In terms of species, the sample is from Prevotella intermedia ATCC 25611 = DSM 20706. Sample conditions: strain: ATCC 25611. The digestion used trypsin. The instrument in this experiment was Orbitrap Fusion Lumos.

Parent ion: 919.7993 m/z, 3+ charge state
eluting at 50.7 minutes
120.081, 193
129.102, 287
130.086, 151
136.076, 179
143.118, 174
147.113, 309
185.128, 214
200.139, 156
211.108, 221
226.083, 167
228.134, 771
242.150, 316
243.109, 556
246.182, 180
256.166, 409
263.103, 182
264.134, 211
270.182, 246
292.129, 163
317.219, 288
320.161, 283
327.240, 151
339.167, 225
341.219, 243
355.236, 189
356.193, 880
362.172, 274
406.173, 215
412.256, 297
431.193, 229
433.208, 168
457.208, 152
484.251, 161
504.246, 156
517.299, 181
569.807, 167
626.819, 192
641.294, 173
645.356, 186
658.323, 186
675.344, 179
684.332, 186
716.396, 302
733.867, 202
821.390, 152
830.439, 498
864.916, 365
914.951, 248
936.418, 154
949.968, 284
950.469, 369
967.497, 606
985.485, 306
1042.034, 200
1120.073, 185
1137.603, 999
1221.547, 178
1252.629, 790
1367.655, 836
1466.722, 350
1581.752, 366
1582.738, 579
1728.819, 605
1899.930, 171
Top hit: INQYGVLAAVFDVDN(deam)GIHNAQAEAVK
Estimated probability: 99%
PTMs: deamidation on N15
Chemical formula: C122H189N33O40
Calculated mass: 2756.3770 Da
Intensity explained: 84%
Bonds covered: 20 of 25
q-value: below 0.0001
Neutral mass: 2756.376 Da
Order not fixed by the main ion series: I1-N2, G5-V6, A9-V10, G16-I17, A22-E23
What each peak is: 1137.603 (y11), 356.193 (b3), 1367.655 (y13), 1252.629 (y12), 228.134 (b2), 967.497 (y9), 1728.819 (y16), 243.109 (int NQ), 830.439 (y8), 256.166 (int LAA), 950.469 (y9-NH3), 1581.752 (y15), 864.916 (y16²⁺), 1466.722 (y14), 242.150 (int AAV), 147.113 (y1), 985.485 (y19²⁺), 716.396 (y7), 317.219 (y3), 129.102 (y1-H2O), 949.968 (y18²⁺), 320.161 (int YGV), 362.172 (int VFD), 270.182 (int GVL), 341.219 (int GVLA), 339.167 (b3-NH3), 211.108 (b2-NH3), 406.173 (int NQY), 185.128 (int LA), 264.134 (int QY-CO), 733.867 (y14²⁺), 1042.034 (y20²⁺), 120.081 (immonium F), 626.819 (y12²⁺), 355.236 (int VLAA), 658.323 (b6-NH3), 684.332 (y13²⁺), 645.356 (y6), 1120.073 (y22²⁺), 263.103 (int FD), 517.299 (y5), 246.182 (y2), 136.076 (immonium Y), 675.344 (b6), 433.208 (int AVFD), 292.129 (int QY), 484.251 (y9²⁺), 200.139 (a2), 130.086 (y1-NH3)